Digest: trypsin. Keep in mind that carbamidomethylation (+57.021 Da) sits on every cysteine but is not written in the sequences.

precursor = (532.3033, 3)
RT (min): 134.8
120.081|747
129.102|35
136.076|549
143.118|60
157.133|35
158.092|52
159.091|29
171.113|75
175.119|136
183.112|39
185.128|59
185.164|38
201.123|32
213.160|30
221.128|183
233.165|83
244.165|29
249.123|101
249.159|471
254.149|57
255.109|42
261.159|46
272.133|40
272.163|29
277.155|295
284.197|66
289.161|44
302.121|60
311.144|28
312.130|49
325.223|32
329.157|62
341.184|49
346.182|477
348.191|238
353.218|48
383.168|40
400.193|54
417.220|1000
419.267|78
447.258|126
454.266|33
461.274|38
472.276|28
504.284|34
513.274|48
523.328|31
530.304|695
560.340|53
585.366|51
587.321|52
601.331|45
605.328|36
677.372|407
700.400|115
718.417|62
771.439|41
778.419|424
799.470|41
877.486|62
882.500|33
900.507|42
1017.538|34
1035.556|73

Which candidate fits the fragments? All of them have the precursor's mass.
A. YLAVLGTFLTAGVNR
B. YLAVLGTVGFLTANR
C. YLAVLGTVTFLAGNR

C.

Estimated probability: 0.99
Annotation: 175.119 = y1 | 289.161 = y2 | 346.182 = y3 | 417.220 = y4 | 530.304 = y5 | 677.372 = y6 | 778.419 = y7 | 877.486 = y8 | 1035.556 = y10 | 277.155 = b2 | 348.191 = b3 | 447.258 = b4 | 560.340 = b5 | 718.417 = b7 | 158.092 = y1-17 | 272.133 = y2-17 | 329.157 = y3-17 | 400.193 = y4-17 | 513.274 = y5-17 | 1017.538 = y10-18 | 700.400 = b7-18 | 799.470 = b8-18 | 249.159 = a2 | 419.267 = a4 | 143.118 = AV-28 internal | 157.133 = LA-28 internal | 171.113 = AV internal | 183.112 = TV-18 internal | 185.128 = LA internal | 185.164 = VL-28 internal | 201.123 = TV internal | 213.160 = VL internal | 221.128 = TF-28 internal | 233.165 = FL-28 internal | 249.123 = TF internal | 254.149 = LGT-18 internal | 261.159 = FL internal | 272.163 = LGT internal | 284.197 = LAV internal | 461.274 = VTFL internal | 120.081 = F immonium | 136.076 = Y immonium